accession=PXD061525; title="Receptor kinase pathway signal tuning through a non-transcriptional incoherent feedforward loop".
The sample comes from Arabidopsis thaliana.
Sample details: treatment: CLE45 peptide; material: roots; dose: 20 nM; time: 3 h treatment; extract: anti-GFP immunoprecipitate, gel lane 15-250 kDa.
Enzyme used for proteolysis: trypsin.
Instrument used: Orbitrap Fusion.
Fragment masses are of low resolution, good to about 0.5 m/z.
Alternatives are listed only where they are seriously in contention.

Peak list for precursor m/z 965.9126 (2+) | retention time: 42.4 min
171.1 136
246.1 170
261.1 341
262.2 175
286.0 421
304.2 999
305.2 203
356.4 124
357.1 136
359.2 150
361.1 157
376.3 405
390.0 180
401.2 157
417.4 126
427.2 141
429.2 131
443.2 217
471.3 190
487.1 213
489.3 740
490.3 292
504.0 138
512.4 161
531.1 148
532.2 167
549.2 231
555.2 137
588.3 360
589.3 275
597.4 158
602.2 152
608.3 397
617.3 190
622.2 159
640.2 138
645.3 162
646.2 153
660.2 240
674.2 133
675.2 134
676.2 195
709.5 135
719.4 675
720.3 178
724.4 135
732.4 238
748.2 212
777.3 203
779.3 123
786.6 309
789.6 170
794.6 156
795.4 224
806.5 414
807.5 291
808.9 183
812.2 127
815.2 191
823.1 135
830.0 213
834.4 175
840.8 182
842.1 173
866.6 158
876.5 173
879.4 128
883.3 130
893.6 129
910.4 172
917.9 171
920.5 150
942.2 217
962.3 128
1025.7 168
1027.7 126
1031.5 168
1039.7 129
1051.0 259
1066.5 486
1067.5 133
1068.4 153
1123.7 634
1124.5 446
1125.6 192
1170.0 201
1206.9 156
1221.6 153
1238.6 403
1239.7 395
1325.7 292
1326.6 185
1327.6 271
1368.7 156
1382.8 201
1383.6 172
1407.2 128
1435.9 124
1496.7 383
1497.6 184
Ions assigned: b2-18 (171.1), y2 (261.1), b3-18 (286.0), b3 (304.2), y3-17 (359.2), y3 (376.3), y4-18 (471.3), y4 (489.3), y4+i (490.3), b5-18 (531.1), b5-17 (532.2), b5 (549.2), y5 (588.3), b7-18 (675.2), b7-17 (676.2), y6 (719.4), y6+i (720.3), y7 (806.5), b10 (962.3), y9 (1066.5), y9+i (1067.5), y10 (1123.7), y10+i (1124.5), y11 (1238.6), y11+i (1239.7), y12 (1325.7), y12+i (1326.6), y13 (1382.8), y13+i (1383.6), y14 (1496.7), y14+i (1497.6)
Top hit: TSDMNGSDGPYSMVLDNK - near certain
Modified residues: none
Calculated monoisotopic mass: 1929.8084 Da
Precursor error: +1.1 ppm
Order not shown by the fragments: T1-D3, N17-K18